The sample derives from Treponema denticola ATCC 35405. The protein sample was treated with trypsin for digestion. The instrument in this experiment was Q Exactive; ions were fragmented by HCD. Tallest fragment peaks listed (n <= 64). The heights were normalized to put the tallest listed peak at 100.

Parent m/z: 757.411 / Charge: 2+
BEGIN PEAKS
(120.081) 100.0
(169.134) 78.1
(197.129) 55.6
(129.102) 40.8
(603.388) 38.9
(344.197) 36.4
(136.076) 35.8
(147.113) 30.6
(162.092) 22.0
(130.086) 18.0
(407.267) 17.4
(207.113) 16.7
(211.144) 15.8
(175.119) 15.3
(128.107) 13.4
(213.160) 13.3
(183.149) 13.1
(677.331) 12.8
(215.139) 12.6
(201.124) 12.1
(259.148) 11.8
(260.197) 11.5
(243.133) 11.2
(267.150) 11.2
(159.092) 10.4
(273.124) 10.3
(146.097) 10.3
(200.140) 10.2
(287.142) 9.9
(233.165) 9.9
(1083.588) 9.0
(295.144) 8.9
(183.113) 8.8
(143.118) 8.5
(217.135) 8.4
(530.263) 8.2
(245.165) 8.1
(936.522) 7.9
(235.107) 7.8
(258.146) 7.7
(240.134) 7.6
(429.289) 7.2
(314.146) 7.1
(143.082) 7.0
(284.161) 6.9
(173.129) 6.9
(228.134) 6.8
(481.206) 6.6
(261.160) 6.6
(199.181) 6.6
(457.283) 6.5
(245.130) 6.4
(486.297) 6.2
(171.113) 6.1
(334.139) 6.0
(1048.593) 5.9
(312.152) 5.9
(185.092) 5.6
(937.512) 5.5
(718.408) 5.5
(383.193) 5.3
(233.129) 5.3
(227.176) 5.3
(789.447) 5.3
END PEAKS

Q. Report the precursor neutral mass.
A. First m/z − 1.00728, then × 2: 1512.807 Da.

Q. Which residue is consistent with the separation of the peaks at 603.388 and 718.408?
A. The match is aspartate (D): gap 115.020, residue mass 115.027.

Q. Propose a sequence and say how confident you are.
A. FSPVFFADPVFIK
Match confidence: very high

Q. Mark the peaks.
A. immonium F = 120.08, y1-H2O+ = 129.10, y1-NH3+ = 130.09, y1+ = 147.11, a2+ = 207.11, b2+ = 235.11, y2+ = 260.20, int. SPV = 284.16, int. FAD = 334.14, int. PVF = 344.20, int. ADPV = 383.19, y3+ = 407.27, int. PVFI = 457.28, int. FFAD = 481.21, y5+ = 603.39, int. PVFFAD = 677.33, y6+ = 718.41, y7+ = 789.45, y8+ = 936.52, y9+ = 1083.59

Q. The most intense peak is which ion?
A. m/z 120.081 is assigned as immonium F, that is, the immonium ion of phenylalanine.

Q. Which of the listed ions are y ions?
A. y1, y2, y3, y5, y6, y7, y8 and y9.

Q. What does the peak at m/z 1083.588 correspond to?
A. You are looking at y9+ at m/z 1083.588, which corresponds to the last 9 residues (FFADPVFIK), charge 1+.